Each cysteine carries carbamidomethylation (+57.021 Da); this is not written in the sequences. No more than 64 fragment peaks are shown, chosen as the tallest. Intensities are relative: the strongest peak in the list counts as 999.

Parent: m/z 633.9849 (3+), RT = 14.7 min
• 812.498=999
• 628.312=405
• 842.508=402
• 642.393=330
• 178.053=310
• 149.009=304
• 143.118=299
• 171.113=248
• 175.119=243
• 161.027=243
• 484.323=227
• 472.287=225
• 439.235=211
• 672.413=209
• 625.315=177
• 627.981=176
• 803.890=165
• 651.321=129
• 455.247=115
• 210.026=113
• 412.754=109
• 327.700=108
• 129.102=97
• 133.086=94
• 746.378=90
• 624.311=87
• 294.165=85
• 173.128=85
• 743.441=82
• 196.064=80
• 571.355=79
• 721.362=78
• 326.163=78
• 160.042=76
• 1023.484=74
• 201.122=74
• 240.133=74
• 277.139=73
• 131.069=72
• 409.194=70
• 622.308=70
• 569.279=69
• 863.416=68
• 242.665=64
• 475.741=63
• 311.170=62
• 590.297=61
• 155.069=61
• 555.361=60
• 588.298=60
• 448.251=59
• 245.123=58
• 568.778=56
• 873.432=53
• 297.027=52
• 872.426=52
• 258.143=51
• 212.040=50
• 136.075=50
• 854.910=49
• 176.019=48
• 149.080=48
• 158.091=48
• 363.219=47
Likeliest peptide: HRDLELSGDRSWSVSR
Chance of being right: 99%
Modifications: none; Chemical formula: C79H126N28O27; Precursor mass error: -1.0 ppm; Share of listed intensity explained: 32%; Backbone bonds with an ion: 9 of 15; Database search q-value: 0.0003; Source protein: Homocysteine-responsive endoplasmic reticulum-resident ubiquitin-like domain member 1 protein (Herpud1, Q9JJK5); Residues: 21-36; Species: Mus musculus; Observed mass: 1898.933 Da
Fragment ions:
- y(1)-NH3, 158.09
- y(1), 175.12
- internal LSG-H2O, 240.13
- y(2)-NH3, 245.12
- internal LSG, 258.14
- b(2)-NH3, 277.14
- b(2), 294.17
- b(5)++, 326.16
- b(3), 409.19
- y(7)++, 439.24
- y(4), 448.25
- y(10)++, 568.78
- y(10)++ 13C, 569.28
- y(15)+++, 588.30
- b(10)++, 590.30
- y(11)++, 625.32
- parent-H2O+++, 627.98
- parent-NH3+++, 628.31
- b(5), 651.32
- y(6), 721.36
- y(13)++, 746.38
- y(14)++, 803.89
- b(15)-NH3++, 854.91
- b(15)++, 863.42
- y(15)-NH3++, 873.43
- b(9), 1023.48

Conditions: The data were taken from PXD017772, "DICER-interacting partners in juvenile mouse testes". Sample: Mus musculus. Sample details: material: testis lysate; time: 17-18 days postpartum; treatment: anti-DICER immunoprecipitation; extract: immunoprecipitate, on-bead trypsin digest. Protease used: trypsin. Spectra from Q Exactive HF-X, fragmentation method HCD.